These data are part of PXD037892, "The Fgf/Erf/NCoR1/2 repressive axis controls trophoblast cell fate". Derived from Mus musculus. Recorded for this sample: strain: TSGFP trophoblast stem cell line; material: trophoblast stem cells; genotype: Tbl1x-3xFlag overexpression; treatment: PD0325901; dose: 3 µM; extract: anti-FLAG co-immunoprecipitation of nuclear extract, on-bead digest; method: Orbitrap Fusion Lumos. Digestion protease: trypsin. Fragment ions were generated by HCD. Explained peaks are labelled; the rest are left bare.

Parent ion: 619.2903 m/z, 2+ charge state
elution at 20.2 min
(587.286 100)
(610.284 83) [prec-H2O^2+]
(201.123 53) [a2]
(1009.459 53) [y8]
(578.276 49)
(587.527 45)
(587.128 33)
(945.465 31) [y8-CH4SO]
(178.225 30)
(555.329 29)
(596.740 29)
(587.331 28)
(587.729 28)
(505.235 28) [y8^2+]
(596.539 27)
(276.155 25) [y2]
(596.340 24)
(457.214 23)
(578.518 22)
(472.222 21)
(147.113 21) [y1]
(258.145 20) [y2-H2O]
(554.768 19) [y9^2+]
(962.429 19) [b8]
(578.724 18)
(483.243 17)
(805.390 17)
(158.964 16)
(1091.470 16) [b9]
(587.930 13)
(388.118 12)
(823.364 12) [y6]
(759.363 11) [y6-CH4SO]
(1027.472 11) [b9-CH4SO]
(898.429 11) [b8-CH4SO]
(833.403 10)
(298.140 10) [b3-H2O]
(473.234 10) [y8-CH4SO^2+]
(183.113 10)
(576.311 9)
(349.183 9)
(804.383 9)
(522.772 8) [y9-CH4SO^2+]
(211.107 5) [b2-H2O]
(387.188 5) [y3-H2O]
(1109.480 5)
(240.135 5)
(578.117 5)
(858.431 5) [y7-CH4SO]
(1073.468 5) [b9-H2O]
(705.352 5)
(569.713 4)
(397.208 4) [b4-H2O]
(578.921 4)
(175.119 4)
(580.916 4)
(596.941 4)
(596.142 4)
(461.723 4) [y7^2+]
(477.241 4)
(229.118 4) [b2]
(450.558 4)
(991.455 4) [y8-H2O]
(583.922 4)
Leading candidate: EVSVM[Oxidation]RDEEK
Match confidence: confident, 99%
PTMs: oxidation on M5
Chemical formula: C49H84N14O21S
Precursor error: +0.3 ppm
Share of listed intensity explained: 41%
Backbone bonds with an ion: 6 of 9
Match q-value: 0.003
Protein: Kinesin-like protein KIF20B (Kif20b, Q80WE4)
Position in protein: 1258-1267
Species: Mus musculus
Observed mass: 1236.566 Da